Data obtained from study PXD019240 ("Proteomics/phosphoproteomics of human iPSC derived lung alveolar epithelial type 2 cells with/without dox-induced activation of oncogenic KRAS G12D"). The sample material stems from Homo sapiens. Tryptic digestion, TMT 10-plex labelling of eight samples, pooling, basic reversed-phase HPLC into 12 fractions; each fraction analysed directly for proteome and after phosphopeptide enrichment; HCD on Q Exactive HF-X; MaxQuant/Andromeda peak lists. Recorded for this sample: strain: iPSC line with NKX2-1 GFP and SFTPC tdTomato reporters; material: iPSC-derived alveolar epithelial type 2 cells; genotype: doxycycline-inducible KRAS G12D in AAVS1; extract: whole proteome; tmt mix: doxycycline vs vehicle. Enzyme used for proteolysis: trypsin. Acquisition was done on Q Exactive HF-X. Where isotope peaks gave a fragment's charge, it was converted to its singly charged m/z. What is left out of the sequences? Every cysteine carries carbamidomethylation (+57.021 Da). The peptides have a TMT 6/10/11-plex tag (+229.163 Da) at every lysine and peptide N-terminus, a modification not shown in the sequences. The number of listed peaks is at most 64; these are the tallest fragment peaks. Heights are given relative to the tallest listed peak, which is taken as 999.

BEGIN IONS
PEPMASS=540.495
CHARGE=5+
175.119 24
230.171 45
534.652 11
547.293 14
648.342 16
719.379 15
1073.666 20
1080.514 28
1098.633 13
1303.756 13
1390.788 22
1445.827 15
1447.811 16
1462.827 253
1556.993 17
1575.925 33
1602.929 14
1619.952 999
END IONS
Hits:
1) SHTGEKPYTCKECGK [0.60]
Matched peaks: b6 1098.63 | tag ion 230.17